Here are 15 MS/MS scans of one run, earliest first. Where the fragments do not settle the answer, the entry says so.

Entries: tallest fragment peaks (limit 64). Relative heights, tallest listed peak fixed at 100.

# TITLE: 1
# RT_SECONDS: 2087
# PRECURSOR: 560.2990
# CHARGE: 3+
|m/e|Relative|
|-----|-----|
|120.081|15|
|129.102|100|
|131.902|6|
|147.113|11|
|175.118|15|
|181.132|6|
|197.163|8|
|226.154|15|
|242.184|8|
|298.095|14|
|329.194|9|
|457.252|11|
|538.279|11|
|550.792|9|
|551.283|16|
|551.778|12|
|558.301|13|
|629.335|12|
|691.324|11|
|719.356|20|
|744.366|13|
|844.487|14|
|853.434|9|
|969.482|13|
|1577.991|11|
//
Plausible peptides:
  KLPKNEPQN[+0.9840]ATGAPGR 0.98
Fragment ions: 175.118 = y1, 329.194 = y3, 457.252 = y5, 558.301 = y6, 629.335 = y7, 744.366 = y8, 969.482 = y10, 719.356 = y14 2+, 242.184 = b2

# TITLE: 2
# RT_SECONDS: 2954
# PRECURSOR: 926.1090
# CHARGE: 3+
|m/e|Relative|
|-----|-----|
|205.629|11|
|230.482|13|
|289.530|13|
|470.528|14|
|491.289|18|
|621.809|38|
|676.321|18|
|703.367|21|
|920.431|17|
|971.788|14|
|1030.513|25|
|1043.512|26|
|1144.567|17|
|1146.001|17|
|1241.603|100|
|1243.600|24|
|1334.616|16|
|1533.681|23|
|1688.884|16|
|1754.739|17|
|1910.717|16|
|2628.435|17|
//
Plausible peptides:
  KGATTQNSEIC[+57.0215]SGQAPTPDQPDTSKR at M+2 0.90
Fragment ions: 491.289 = y4, 703.367 = y6, 1043.512 = y9, 1144.567 = y10, 1241.603 = y11, 1030.513 = b10, 1334.616 = b13, 1533.681 = b15, 920.431 = y17-H2O 2+

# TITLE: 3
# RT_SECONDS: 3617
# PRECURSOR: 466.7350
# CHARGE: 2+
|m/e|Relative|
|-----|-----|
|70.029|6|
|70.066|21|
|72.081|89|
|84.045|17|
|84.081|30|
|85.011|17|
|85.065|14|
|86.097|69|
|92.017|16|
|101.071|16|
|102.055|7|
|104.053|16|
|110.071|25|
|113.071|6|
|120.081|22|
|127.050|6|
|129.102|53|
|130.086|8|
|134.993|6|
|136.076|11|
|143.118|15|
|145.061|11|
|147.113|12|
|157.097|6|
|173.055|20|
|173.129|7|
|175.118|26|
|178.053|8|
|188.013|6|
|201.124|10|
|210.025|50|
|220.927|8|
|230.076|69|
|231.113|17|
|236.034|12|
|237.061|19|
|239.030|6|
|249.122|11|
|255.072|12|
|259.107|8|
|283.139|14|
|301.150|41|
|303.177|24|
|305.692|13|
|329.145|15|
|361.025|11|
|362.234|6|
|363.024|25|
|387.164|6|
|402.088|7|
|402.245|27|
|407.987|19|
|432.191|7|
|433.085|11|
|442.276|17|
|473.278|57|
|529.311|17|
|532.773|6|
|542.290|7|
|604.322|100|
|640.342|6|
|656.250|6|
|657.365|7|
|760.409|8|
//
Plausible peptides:
  N[+0.9840]GGVMAVGAR 0.98
Fragment ions: 175.118 = y1, 303.177 = y3, 402.245 = y4, 473.278 = y5, 604.322 = y6, 760.409 = y8, 173.055 = b2, 230.076 = b3, 329.145 = b4, 145.061 = a2, 301.150 = a4, 72.081 = immonium V, 104.053 = immonium M

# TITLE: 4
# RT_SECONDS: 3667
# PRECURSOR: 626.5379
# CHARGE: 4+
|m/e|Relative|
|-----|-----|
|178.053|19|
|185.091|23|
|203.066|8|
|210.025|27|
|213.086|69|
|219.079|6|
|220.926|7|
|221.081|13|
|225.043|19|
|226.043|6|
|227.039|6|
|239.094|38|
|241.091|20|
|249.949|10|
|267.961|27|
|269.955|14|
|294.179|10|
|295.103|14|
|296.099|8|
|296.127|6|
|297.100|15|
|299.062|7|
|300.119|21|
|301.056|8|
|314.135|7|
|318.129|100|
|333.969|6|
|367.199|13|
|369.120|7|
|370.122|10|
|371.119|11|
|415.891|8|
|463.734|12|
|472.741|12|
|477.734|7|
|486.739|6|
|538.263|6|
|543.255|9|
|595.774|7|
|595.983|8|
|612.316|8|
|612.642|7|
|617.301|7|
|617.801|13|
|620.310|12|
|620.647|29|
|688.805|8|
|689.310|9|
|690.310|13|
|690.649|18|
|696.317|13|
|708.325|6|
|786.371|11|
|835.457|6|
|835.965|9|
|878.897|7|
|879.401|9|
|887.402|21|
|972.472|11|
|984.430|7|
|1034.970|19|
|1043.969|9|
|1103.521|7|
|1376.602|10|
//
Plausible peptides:
  EQREKDSVMSAN[+0.9840]GKPDPDTVPDS 0.85
Fragment ions: 318.129 = y3, 543.255 = b4, 786.371 = b6, 972.472 = b8, 486.739 = b8 2+, 1103.521 = b9, 595.774 = b10 2+, 1376.602 = b12, 688.805 = b12 2+, 887.402 = b16 2+, 1043.969 = b19 2+, 696.317 = b19 3+, 203.066 = y2-H2O, 300.119 = y3-H2O, 477.734 = b8-H2O 2+, 878.897 = b16-NH3 2+, 984.430 = b18-H2O 2+, 1034.970 = b19-H2O 2+, 314.135 = internal PDT, 689.310 = b12 2+ 13C, 879.401 = b16-NH3 2+ 13C

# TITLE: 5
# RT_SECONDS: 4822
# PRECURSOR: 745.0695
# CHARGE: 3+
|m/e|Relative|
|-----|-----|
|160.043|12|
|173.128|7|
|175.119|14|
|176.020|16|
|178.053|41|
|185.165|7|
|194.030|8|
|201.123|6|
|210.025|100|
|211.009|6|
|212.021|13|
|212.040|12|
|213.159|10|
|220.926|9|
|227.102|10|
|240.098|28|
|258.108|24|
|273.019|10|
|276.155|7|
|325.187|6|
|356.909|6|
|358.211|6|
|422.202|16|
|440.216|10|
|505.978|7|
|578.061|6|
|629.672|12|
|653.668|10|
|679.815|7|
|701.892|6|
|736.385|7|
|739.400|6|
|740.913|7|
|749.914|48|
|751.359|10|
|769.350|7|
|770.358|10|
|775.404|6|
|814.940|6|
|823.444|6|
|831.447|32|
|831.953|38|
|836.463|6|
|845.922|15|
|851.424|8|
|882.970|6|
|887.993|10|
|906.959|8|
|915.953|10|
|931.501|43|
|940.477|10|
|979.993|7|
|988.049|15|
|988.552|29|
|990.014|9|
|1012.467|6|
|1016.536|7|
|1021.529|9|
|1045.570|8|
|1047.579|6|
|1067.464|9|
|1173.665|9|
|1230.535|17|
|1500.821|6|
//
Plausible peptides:
  EQLAKLM[+15.9949]ATLRNTNPNFVR at M+1 0.90
Fragment ions: 175.119 = y1, 701.892 = y12 2+, 775.404 = y13 2+, 831.953 = y14 2+, 931.501 = y16 2+, 988.049 = y17 2+, 258.108 = b2, 979.993 = b17 2+, 240.098 = b2-H2O, 988.552 = y17 2+ 13C

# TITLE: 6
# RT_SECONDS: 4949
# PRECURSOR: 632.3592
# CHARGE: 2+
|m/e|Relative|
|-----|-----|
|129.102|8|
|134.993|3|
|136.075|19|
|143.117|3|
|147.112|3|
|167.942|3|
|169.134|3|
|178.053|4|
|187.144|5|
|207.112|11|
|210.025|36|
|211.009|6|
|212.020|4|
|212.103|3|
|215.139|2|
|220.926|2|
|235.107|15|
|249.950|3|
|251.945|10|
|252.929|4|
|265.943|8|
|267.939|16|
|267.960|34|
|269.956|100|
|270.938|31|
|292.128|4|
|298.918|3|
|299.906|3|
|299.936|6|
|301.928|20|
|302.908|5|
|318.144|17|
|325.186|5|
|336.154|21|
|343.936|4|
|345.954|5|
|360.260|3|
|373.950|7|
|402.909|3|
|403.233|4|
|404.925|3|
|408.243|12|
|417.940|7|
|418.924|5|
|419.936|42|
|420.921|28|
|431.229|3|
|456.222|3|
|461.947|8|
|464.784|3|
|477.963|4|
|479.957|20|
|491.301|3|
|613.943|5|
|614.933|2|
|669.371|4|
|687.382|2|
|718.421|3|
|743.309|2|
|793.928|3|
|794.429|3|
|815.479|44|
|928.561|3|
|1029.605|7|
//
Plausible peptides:
  YATLPNIMK[+14.0157]AK 0.80
Fragment ions: 147.112 = y1, 360.260 = y3, 491.301 = y4, 718.421 = y6, 815.479 = y7, 408.243 = y7 2+, 928.561 = y8, 464.784 = y8 2+, 1029.605 = y9, 235.107 = b2, 336.154 = b3, 129.102 = y1-H2O, 318.144 = b3-H2O, 431.229 = b4-H2O, 207.112 = a2, 325.186 = internal LPN, 669.371 = internal PNIMK[+14.0157]A, 136.075 = immonium Y

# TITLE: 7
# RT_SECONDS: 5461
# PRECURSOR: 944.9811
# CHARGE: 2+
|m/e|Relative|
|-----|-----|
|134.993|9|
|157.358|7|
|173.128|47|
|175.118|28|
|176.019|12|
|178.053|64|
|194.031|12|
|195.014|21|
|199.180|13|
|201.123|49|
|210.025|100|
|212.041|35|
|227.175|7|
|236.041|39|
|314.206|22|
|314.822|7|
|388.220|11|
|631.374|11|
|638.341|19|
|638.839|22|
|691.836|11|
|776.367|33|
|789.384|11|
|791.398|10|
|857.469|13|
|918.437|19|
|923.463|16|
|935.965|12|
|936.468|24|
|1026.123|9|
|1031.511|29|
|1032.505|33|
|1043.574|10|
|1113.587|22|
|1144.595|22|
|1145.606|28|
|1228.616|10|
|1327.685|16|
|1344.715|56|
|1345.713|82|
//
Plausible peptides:
  SGFGGRVDAGQPELLTER 0.90
Fragment ions: 175.118 = y1, 631.374 = y5, 857.469 = y7, 1113.587 = y10, 1228.616 = y11, 1327.685 = y12, 776.367 = b8, 935.965 = p-H2O 2+, 936.468 = p-NH3 2+

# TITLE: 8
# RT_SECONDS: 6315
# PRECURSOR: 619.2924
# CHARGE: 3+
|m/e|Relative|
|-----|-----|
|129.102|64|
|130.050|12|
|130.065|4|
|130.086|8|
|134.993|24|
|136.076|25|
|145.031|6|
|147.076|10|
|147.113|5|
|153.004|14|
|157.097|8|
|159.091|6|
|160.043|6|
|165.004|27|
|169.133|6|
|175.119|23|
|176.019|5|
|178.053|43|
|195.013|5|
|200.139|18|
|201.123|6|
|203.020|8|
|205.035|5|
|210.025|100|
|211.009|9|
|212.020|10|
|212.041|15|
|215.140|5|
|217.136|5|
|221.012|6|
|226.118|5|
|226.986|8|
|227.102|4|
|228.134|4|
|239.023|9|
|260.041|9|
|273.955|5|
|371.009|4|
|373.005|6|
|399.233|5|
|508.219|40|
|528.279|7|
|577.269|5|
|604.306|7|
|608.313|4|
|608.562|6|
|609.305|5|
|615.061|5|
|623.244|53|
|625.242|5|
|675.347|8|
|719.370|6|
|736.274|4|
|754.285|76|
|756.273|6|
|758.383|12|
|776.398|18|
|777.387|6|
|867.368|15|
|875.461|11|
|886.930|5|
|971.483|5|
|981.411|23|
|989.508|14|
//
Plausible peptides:
  GVNKEFTVNIMDTCER 0.99
Fragment ions: 175.119 = y1, 508.219 = y4, 623.244 = y5, 754.285 = y6, 867.368 = y7, 981.411 = y8, 157.097 = b2, 399.233 = b4, 528.279 = b5, 675.347 = b6, 776.398 = b7, 875.461 = b8, 989.508 = b9, 736.274 = y6-H2O, 758.383 = b7-H2O, 971.483 = b9-H2O, 608.313 = b11-H2O 2+, 129.102 = a2, 200.139 = internal NI-CO, 201.123 = internal TV, 228.134 = internal NI

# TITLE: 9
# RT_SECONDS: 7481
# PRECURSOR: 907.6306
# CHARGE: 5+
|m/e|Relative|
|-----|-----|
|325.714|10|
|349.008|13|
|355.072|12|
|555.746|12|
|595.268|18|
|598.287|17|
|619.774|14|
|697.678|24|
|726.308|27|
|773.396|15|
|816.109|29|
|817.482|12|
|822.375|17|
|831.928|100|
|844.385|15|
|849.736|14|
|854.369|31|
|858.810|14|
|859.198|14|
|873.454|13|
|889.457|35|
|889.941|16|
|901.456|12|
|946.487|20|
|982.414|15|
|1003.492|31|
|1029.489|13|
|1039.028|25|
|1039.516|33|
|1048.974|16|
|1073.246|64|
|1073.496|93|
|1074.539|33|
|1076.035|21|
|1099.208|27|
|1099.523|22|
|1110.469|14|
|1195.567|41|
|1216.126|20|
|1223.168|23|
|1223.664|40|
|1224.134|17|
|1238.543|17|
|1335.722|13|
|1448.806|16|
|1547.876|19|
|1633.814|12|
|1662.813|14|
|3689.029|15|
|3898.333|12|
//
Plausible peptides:
  RGSMYMQQQQPLLSTQDFNMAADIDPQNADVYHHRGQLK at M+2 0.40
  RGSMYMQQQQPLLSTQDFN[+0.9840]MAADIDPQNADVYHHRGQLK at M+1 0.35
  RGSMYMQQQQPLLSTQ[+0.9840]DFNMAADIDPQNADVYHHRGQLK at M+1 0.10
Deamidation and a 13C precursor both add about 1 Da.
Fragment ions, taking the likeliest candidate: 831.928 = y14 2+, 1003.492 = y17 2+, 1039.028 = y18 2+, 1074.539 = y19 2+, 595.268 = b5, 726.308 = b6, 854.369 = b7, 982.414 = b8, 555.746 = b9 2+, 1238.543 = b10, 619.774 = b10 2+

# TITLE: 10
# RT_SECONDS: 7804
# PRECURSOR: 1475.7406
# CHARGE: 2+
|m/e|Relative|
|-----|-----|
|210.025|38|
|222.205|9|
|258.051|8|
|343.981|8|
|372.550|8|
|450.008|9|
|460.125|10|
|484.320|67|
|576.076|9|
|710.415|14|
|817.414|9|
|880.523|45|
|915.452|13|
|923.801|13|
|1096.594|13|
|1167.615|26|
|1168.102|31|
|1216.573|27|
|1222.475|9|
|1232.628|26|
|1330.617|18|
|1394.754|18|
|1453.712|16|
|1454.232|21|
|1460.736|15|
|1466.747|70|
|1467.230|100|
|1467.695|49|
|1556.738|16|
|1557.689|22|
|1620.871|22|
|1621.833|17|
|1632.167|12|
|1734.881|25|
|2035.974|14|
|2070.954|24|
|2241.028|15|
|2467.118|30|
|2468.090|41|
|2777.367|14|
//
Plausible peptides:
  SSLAEEAARATENPEQVASEGLPEPVLR 0.90
Fragment ions: 484.320 = y4, 710.415 = y6, 880.523 = y8, 1096.594 = y10, 1167.615 = y11, 1394.754 = y13, 1620.871 = y15, 1734.881 = y16, 915.452 = b9, 1216.573 = b12, 1330.617 = b13, 1556.738 = b15, 2070.954 = b20, 2241.028 = b22, 2467.118 = b24, 1466.747 = p-H2O 2+, 1467.230 = p-NH3 2+

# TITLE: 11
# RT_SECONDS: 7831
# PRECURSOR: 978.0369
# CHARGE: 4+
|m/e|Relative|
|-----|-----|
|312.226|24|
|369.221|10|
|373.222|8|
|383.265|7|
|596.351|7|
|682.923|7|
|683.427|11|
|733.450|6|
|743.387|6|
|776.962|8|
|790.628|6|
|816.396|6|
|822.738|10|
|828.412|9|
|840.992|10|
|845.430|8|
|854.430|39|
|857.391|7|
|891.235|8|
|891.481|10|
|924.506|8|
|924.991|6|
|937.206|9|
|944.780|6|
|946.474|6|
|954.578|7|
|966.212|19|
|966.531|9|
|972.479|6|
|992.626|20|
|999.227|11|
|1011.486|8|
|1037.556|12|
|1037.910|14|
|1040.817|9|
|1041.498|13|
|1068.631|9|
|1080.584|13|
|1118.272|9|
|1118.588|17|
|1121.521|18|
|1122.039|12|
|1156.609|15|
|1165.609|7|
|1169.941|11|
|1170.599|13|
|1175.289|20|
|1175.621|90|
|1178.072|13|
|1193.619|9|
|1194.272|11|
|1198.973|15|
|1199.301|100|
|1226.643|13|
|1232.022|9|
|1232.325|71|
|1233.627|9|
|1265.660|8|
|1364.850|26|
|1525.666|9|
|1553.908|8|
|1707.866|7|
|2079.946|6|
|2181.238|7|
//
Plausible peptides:
  IVVAGNNEDVSFSRPADLDLIQSTPFKPLALKTPPR at M+3 0.85
Fragment ions: 369.221 = y3, 992.626 = y9, 1364.850 = y12, 682.923 = y12 2+, 733.450 = y13 2+, 776.962 = y14 2+, 840.992 = y15 2+, 1118.272 = y30 3+, 1175.289 = y32 3+, 1198.973 = y33 3+, 312.226 = b3, 383.265 = b4, 683.427 = y12 2+ 13C, 1175.621 = y32 3+ 13C, 1199.301 = y33 3+ 13C

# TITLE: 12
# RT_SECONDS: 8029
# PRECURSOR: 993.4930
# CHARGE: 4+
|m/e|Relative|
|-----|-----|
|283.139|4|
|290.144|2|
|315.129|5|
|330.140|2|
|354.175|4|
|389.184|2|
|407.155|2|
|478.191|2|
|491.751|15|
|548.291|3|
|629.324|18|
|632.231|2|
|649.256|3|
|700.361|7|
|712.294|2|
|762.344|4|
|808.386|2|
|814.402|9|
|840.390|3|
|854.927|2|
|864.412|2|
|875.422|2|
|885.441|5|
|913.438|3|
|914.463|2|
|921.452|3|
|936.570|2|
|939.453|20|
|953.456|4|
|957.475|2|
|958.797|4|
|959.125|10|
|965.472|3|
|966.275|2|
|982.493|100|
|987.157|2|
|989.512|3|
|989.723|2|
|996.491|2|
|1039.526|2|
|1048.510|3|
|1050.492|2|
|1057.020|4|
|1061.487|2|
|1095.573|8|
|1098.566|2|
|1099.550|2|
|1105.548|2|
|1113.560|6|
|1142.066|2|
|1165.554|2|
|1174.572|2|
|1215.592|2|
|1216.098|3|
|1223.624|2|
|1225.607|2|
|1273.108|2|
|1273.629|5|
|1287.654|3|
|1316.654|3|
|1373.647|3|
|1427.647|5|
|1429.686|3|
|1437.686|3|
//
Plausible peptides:
  ANEYSFKVPEFDGKNVSSILGFDSNQLPANAPIEDR at M+2 0.98
Fragment ions: 290.144 = y2, 629.324 = y5, 700.361 = y6, 814.402 = y7, 885.441 = y8, 982.493 = y9, 491.751 = y9 2+, 1095.573 = y10, 548.291 = y10 2+, 1223.624 = y11, 315.129 = b3, 478.191 = b4, 712.294 = b6, 840.390 = b7, 939.453 = b8, 1165.554 = b10, 1427.647 = b12, 913.438 = b16 2+, 1057.020 = b19 2+, 1113.560 = b20 2+, 1142.066 = b21 2+, 1215.592 = b22 2+, 1273.108 = b23 2+, 1316.654 = b24 2+, 1373.647 = b25 2+, 1437.686 = b26 2+, 958.797 = b26 3+, 996.491 = b27 3+, 965.472 = y9-NH3, 921.452 = b8-H2O, 1048.510 = b19-NH3 2+, 283.139 = internal PAN, 330.140 = internal SNQ, 354.175 = internal PANA, 407.155 = internal NEY, 959.125 = b26 3+ 13C, 1216.098 = b22 2+ 13C

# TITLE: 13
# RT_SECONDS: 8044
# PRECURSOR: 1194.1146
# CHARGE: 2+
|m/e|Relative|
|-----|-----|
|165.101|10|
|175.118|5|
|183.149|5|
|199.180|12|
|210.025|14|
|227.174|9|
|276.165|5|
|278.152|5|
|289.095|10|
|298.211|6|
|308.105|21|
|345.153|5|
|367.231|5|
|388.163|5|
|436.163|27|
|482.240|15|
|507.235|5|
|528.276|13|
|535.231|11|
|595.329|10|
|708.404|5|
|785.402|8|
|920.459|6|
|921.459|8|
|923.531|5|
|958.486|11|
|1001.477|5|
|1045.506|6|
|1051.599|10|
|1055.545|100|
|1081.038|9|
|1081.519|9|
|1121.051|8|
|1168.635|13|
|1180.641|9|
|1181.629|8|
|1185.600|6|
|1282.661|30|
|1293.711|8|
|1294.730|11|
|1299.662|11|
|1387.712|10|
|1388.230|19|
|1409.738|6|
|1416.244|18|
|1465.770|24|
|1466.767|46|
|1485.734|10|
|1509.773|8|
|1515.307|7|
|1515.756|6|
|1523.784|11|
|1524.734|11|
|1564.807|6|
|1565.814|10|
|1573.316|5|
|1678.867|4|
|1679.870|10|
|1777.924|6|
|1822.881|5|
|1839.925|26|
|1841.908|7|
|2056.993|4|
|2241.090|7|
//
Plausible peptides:
  LIASYC[+57.0215]NVGDIEGASKILGFMK at M+1 0.98
Fragment ions: 278.152 = y2, 482.240 = y4, 595.329 = y5, 708.404 = y6, 923.531 = y8, 1051.599 = y10, 1180.641 = y11, 1293.711 = y12, 1465.770 = y14, 1564.807 = y15, 1678.867 = y16, 1001.477 = y18 2+, 227.174 = b2, 298.211 = b3, 921.459 = b8, 367.231 = b4-H2O, 199.180 = a2, 1466.767 = y14 13C, 1565.814 = y15 13C, 1679.870 = y16 13C

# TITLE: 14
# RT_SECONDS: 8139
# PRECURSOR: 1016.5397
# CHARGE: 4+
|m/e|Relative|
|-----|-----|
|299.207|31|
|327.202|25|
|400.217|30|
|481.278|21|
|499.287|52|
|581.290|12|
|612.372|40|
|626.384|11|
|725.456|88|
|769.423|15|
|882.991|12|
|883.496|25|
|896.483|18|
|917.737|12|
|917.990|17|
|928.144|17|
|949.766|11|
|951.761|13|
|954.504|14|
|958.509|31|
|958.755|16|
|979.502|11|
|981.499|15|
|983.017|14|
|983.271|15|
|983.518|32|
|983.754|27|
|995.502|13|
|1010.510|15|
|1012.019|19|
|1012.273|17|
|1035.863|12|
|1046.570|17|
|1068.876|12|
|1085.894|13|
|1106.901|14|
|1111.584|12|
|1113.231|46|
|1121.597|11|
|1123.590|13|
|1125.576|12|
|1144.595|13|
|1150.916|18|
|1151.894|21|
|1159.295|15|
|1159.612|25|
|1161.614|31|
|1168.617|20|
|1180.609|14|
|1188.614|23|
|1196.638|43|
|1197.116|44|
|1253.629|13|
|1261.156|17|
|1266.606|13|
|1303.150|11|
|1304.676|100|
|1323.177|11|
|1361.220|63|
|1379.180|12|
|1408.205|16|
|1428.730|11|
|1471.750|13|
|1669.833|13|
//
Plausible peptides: no reliable match

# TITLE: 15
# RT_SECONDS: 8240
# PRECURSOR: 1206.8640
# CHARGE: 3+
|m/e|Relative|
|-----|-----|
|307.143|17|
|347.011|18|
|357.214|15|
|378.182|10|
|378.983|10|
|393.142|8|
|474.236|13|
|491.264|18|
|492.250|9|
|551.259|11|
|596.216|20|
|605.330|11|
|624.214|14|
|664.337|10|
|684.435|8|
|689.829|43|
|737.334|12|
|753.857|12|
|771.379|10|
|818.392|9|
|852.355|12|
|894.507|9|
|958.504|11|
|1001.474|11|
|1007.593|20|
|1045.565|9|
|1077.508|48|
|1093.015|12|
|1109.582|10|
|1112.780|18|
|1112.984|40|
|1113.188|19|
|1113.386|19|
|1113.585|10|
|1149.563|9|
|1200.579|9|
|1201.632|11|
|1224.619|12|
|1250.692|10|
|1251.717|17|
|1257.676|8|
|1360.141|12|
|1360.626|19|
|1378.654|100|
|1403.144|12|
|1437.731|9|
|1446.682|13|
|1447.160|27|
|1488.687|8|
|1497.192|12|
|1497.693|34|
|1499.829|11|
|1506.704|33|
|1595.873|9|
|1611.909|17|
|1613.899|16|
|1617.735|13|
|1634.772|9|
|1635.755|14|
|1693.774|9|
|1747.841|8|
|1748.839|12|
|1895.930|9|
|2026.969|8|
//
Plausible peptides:
  AC[+57.0215]DGGYTSSC[+57.0215]FNLSAMFLQ[+0.9840]GAPGFPKDMDLAC[+57.0215]K at M+1 0.45
  AC[+57.0215]DGGYTSSC[+57.0215]FNLSAMFLQGAPGFPKDMDLAC[+57.0215]K at M+2 0.45
Deamidation and a 13C precursor both add about 1 Da.
Fragment ions, taking the likeliest candidate: 307.143 = y2, 378.182 = y3, 491.264 = y4, 737.334 = y6, 852.355 = y7, 1077.508 = y9, 1378.654 = y12, 689.829 = y12 2+, 1506.704 = y14, 753.857 = y14 2+, 1635.755 = y15, 818.392 = y15 2+, 1748.839 = y16, 1895.930 = y17, 2026.969 = y18, 1093.015 = y20 2+, 1149.563 = y21 2+, 1360.141 = y24 2+, 1447.160 = y26 2+, 1497.693 = y27 2+, 1693.774 = y31 2+, 624.214 = b6, 474.236 = y4-NH3, 1360.626 = y12-H2O, 1488.687 = y14-H2O, 1617.735 = y15-H2O, 596.216 = a6, 393.142 = internal DGGY

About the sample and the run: Species in the dataset: Homo sapiens and Mus musculus. Digest: trypsin. The peptides were measured on Q Exactive.